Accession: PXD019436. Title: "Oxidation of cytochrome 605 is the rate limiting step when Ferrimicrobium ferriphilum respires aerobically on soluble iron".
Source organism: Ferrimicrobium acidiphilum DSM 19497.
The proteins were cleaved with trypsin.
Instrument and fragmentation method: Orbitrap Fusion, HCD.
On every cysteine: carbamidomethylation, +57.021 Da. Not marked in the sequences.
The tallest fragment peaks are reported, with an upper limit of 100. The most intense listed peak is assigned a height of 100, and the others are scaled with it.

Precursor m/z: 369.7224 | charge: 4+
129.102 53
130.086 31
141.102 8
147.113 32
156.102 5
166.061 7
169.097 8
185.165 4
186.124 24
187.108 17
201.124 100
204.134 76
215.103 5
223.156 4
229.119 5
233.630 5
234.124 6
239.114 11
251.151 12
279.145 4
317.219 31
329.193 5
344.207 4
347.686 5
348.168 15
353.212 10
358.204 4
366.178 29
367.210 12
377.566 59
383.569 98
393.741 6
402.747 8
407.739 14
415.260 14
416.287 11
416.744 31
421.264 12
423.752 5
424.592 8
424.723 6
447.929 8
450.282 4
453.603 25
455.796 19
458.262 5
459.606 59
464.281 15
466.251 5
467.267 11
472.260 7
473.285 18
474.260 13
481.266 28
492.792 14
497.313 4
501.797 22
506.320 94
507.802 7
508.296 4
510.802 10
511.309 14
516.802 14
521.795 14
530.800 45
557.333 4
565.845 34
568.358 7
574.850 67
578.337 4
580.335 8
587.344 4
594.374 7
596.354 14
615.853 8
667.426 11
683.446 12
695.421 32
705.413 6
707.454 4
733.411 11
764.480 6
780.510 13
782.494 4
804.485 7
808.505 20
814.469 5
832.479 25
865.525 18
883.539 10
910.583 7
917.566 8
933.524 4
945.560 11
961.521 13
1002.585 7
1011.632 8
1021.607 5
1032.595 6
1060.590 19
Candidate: VDIHTARPGIVIGK
Certainty: 0.99
Competing matches: -
Mods: none
Calculated monoisotopic mass: 1474.8620 Da
Matched intensity: 57%
Cleavages seen: 11 of 13
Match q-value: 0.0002
Protein: Small ribosomal subunit protein uS3 (rpsC, A0A0D8FWT4)
Location: 65-78
Species: Ferrimicrobium acidiphilum
Measured neutral mass: 1474.860 Da
Explained peaks: y(1)-H2O = 129.102 | y(1)-NH3 = 130.086 | y(1) = 147.113 | y(2)-H2O = 186.124 | a(2) = 187.108 | int(DI-CO) = 201.124 | y(2) = 204.134 | b(2) = 215.103 | int(IH-CO) = 223.156 | int(DI) = 229.119 | int(HT) = 239.114 | int(IH) = 251.151 | y(3) = 317.219 | int(TAR) = 329.193 | int(DIH) = 366.178 | y(11)+++ = 383.569 | y(4) = 416.287 | y(12)+++ = 421.264 | y(9)++ = 455.796 | y(13)+++ = 459.606 | int(HTAR) = 466.251 | b(9)++ = 474.260 | y(10)-H2O++ = 497.313 | y(10)++ = 506.320 | b(10)-H2O++ = 521.795 | b(10)++ = 530.800 | y(11)-H2O++ = 565.845 | y(11)++ = 574.850 | b(11)++ = 580.335 | y(7) = 683.446 | y(9) = 910.583 | y(10) = 1011.632 | a(10) = 1032.595 | b(10) = 1060.590